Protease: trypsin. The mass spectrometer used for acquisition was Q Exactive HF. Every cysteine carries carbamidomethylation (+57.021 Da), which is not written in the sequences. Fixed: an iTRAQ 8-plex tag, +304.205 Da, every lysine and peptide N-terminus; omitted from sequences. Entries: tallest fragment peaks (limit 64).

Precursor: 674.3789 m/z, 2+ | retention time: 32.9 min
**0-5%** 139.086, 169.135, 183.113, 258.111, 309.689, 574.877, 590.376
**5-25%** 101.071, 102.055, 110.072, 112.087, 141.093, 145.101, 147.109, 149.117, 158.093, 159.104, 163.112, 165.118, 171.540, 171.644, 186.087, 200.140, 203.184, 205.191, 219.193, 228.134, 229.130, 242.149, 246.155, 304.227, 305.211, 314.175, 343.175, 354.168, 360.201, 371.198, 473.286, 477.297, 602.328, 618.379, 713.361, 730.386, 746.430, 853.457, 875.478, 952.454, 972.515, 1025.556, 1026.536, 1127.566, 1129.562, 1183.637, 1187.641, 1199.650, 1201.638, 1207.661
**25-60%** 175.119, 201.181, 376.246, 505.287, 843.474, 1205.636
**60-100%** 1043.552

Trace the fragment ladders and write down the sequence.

The precursor at m/z 674.3789, charge 2+, has a neutral mass of 1346.743 Da.

y series read C-terminus first; origin at water plus a proton (19.018):
y1 175.119: +156.101 = R
y2 246.155: +71.036 = A
y3 360.201: +114.046 = N
y4 473.286: +113.085 = L/I
y5 602.328: +129.042 = E
y6 730.386: +128.058 = Q
y7 843.474: +113.088 = L/I
y8 972.515: +129.041 = E
Whole peptide (MH+) minus the last y ion: 375.24 = A with the terminal +304.21

b ladder, read from the N-terminal end, beginning with a proton (1.007):
b1 376.246: +375.239 = A with the terminal +304.21
b2 505.287: +129.041 = E
b3 618.379: +113.092 = L/I
b4 746.430: +128.051 = Q
b5 875.478: +129.048 = E

matched_peptide = AELQELNAR; calculated_mass = 1346.746 Da. The masses do not tell L from I, so that choice is not read from the ladders.

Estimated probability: 99%
Assigned peaks: {"175.12": "y1", "246.16": "y2", "360.20": "y3", "473.29": "y4", "602.33": "y5", "730.39": "y6", "843.47": "y7", "972.52": "y8", "376.25": "b1", "505.29": "b2", "618.38": "b3", "746.43": "b4", "875.48": "b5", "158.09": "y1-NH3", "229.13": "y2-NH3", "343.18": "y3-NH3", "713.36": "y6-NH3", "477.30": "a2", "590.38": "a3", "101.07": "imm Q", "102.06": "imm E", "112.09": "imm R-NH3"}